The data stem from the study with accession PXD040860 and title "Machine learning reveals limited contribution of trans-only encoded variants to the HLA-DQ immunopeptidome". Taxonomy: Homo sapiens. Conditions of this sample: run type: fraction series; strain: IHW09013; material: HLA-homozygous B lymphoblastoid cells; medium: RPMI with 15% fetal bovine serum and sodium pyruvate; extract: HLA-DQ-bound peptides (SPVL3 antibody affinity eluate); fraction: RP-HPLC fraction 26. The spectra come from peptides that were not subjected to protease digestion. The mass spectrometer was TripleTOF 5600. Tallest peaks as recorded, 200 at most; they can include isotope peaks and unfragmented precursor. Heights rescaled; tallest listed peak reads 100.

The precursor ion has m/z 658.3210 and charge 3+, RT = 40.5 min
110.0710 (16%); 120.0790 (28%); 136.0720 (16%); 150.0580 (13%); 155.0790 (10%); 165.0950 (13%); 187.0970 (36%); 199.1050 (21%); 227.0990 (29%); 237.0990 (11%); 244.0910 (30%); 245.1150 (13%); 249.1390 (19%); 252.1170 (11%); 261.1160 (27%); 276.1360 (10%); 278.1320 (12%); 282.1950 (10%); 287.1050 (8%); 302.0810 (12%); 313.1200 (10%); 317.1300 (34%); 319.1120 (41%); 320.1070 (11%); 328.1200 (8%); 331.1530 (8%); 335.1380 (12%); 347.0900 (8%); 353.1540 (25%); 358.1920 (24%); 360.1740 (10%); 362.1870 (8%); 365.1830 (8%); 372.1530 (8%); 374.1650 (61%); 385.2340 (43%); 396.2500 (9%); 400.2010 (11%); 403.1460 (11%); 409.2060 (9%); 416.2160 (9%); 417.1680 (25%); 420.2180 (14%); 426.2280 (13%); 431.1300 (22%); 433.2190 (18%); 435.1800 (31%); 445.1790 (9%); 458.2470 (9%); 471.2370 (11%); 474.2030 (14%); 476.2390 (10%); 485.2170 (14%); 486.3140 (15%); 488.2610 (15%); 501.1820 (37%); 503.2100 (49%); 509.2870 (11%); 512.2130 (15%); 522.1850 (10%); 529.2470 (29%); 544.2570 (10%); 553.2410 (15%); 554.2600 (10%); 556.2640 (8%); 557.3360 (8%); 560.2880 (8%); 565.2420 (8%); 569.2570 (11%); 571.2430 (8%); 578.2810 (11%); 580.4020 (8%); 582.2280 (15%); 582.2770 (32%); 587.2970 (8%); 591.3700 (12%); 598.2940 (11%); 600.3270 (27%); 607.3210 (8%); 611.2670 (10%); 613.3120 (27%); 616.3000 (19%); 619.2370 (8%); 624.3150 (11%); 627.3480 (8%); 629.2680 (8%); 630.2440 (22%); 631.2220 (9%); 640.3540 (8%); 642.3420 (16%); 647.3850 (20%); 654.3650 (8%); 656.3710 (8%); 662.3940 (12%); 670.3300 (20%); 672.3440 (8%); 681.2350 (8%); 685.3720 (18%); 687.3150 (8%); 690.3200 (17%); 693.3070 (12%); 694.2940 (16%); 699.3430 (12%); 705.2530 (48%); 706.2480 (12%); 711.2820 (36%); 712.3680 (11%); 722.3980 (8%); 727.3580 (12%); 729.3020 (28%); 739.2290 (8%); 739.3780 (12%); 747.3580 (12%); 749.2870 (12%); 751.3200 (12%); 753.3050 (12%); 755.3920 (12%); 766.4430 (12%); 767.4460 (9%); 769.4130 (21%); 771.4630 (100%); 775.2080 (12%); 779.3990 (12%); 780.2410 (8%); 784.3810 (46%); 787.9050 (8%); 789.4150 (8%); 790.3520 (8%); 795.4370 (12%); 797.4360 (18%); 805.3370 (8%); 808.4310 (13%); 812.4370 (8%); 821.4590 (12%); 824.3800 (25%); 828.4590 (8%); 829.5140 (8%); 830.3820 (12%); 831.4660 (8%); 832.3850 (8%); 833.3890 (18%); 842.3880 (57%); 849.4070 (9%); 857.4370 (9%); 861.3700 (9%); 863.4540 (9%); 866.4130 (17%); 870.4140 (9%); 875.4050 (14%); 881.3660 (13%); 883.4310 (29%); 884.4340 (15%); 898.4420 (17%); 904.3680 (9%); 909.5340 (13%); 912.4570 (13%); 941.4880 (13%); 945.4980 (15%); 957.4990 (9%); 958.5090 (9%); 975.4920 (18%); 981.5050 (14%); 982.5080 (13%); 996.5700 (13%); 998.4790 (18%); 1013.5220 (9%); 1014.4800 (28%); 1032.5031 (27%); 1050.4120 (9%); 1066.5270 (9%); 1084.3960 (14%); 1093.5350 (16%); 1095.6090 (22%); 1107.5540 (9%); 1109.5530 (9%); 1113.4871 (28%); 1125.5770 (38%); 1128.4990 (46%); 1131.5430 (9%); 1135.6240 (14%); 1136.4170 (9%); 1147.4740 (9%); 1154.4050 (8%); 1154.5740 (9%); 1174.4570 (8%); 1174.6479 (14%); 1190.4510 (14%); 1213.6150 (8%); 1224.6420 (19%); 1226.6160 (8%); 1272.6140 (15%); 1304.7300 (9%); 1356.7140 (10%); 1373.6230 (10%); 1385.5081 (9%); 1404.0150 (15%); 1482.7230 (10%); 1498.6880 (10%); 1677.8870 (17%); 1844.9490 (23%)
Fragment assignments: 150.06 y1 +M; 476.24 y4 +INV; 613.31 y5 +H; 727.36 y6 +N; 975.49 y8 +FT; 1032.50 y9 +G; 1131.54 y10 +V; 227.10 b2 +EP; 729.30 b6; 842.39 b7 +I; 941.49 b8 +V; 998.48 b9 +G; 912.46 b16++; 458.25 y4-H2O; 1014.48 y9-H2O; 1226.62 y11-H2O; 1356.71 y12-NH3; 435.18 b4-H2O; 582.28 b5-H2O; 711.28 b6-H2O; 824.38 b7-H2O; 199.11 a2; 353.15 internal-TNH; 374.17 internal-PEF; 503.21 internal-PEFE; 616.30 internal-PEFEI; 110.07 imm(H); 120.08 imm(F)
Peptide: EPPEFEIVGFTNHINVM, confident
Chemical formula: C90H133N21O27S
Precursor error: +0.6 ppm
Share of listed intensity explained: 22%
Cleavages seen: 9 of 16
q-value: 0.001
Source protein: Interferon alpha/beta receptor 2 (IFNAR2, P48551)
Protein positions: 135-151
Order taken from the database: E1-P2, P3-E6, F10-T11, I14-V16